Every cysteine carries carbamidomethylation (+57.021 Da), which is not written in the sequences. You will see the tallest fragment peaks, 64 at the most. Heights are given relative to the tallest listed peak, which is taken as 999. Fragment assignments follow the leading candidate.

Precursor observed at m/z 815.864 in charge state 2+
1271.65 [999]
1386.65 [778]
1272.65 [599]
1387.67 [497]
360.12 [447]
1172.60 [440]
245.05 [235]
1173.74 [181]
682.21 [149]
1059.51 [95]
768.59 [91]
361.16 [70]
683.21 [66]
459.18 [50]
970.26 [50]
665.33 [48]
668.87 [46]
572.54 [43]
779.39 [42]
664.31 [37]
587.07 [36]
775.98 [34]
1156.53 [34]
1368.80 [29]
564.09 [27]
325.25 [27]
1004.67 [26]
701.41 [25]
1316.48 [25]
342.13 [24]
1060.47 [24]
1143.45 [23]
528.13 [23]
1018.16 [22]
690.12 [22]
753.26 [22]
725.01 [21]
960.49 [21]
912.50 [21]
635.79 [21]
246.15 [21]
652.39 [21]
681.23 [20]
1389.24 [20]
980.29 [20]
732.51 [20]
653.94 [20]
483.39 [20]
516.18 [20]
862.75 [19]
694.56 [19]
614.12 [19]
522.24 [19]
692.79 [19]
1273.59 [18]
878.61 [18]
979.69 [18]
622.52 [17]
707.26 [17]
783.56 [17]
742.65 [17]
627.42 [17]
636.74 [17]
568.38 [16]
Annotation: [(245.05, "y2"), (360.12, "y3"), (459.18, "y4"), (1156.53, "y10"), (1316.48, "y11"), (1387.67, "y12"), (960.49, "b9"), (1059.51, "b10"), (1172.60, "b11"), (1271.65, "b12"), (1386.65, "b13"), (342.13, "y3-18"), (361.16, "y3+i"), (1060.47, "b10+i"), (1173.74, "b11+i"), (1272.65, "b12+i")]
Top candidate: GSVACSTCHVIVDPE (prob. 99%)
Share of listed intensity explained: 76% | Backbone bonds with an ion: 8 of 14 | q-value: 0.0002 | Protein: Heme A synthase-mitochondrial ferredoxin fusion protein (etp1, Q10361) | Position in protein: 543-557

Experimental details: Sample species: Schizosaccharomyces pombe OY26. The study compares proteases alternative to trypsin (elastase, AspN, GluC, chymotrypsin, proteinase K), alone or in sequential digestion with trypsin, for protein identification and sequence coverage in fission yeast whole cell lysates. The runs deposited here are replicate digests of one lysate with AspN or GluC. The peptides come from proteins digested with Glu-C. The peptide ions were fragmented by CID; the mass spectrometer was LTQ Orbitrap Elite. Fragment masses are of low resolution, good to about 0.5 m/z.